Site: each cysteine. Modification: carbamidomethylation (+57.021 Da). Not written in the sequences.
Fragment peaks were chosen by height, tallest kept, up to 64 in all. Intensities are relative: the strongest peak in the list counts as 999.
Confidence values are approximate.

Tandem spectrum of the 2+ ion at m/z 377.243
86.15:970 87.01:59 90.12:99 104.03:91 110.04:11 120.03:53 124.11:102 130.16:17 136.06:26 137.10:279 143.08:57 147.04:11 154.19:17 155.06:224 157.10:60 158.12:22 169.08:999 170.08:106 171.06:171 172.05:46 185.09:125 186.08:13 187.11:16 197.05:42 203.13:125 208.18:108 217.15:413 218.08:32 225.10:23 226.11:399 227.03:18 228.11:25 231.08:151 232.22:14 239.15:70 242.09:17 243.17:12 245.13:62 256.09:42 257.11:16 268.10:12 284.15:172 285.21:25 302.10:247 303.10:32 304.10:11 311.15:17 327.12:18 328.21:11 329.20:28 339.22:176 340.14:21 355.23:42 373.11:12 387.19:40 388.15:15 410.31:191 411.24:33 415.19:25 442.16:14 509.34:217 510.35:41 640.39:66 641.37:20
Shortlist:
#1 LMVALAK(+8) | 0.99
Calculated monoisotopic mass: 752.4710 Da
Cleavages seen: 6 of 6
Order not shown by the fragments: none
Assignments: 155.06 [y1] | 226.11 [y2] | 339.22 [y3] | 410.31 [y4] | 509.34 [y5] | 640.39 [y6] | 245.13 [b2] | 415.19 [b4] | 137.10 [y1-H2O] | 208.18 [y2-H2O] | 217.15 [a2] | 387.19 [a4] | 104.03 [imm M] | 411.24 [y4 isotope] | 641.37 [y6 isotope]

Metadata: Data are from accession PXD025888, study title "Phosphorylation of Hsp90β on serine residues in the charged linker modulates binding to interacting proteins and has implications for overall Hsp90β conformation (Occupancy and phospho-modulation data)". Source species: Homo sapiens. Hsp90β immunopurified, SDS-PAGE, trypsin/LysC digestion, SILAC heavy reference mixed 1:1; or miST digestion with TiO2 phosphopeptide enrichment. Orbitrap Fusion, nanoLC C18, PRM or DDA. Note that the instrument was Orbitrap Fusion. The fragment scans are low resolution (about ±0.5 m/z).